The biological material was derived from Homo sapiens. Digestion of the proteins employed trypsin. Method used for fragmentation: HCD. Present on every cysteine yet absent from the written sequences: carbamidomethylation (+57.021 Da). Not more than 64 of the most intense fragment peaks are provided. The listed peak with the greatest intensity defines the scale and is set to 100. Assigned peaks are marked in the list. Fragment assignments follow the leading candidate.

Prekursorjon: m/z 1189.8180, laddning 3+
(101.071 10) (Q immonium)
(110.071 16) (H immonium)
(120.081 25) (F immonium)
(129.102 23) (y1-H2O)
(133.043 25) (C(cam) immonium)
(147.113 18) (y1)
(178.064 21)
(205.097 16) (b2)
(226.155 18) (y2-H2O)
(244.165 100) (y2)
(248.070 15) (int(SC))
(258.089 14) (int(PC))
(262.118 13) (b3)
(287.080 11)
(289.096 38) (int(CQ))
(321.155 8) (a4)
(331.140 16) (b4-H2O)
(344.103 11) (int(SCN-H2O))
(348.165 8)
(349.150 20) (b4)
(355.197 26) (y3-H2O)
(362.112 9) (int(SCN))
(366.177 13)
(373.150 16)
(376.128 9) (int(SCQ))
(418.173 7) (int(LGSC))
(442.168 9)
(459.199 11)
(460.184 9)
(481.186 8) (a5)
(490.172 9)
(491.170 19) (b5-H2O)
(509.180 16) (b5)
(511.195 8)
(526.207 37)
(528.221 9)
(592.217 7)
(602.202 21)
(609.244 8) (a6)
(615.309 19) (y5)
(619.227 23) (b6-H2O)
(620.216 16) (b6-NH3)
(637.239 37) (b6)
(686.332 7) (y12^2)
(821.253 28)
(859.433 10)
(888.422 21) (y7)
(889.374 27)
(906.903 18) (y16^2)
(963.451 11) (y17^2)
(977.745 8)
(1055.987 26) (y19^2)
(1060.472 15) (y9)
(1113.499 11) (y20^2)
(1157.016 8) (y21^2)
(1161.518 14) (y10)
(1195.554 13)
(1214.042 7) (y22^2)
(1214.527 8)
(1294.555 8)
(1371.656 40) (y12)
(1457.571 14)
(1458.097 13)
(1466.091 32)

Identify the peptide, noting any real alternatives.
#1 FGGSCQPCSCNSN(deam)GQLGSCHPLTGDCINQEPK	0.98

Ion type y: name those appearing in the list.
y1, y2, y5, y7, y9, y10, y12, y16, y17, y19, y20, y21 and y22.

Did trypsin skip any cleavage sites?
It has none.

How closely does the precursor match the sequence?
The mass error is -1.6 ppm, as the calculated m/z is 1189.8199.